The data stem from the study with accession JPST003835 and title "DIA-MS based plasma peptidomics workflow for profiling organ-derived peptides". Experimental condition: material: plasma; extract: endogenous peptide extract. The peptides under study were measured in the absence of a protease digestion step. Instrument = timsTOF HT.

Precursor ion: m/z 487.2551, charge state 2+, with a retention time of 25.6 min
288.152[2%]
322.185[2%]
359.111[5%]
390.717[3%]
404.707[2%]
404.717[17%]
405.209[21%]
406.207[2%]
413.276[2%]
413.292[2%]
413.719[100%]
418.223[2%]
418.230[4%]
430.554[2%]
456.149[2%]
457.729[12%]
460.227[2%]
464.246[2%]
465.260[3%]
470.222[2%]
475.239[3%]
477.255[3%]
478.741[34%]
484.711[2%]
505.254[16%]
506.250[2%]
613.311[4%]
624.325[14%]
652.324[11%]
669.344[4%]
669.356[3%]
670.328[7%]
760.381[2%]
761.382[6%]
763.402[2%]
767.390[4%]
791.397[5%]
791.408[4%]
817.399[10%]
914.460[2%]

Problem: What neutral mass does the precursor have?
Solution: Using (m/z − 1.00728) × 2, the mass is 972.496 Da.

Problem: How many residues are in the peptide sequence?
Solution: 8 residues in total.

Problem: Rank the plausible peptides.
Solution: RGFGSFRF (very strong)

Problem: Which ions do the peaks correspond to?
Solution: 322.185 (y2); 613.311 (y5); 760.381 (y6); 817.399 (y7); 418.223 (b4); 505.254 (b5); 652.324 (b6); 404.717 (b7++); 791.397 (b7-NH3); 624.325 (a6); 478.741 (precursor-NH3++)

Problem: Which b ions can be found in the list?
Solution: b4, b5, b6 and b7.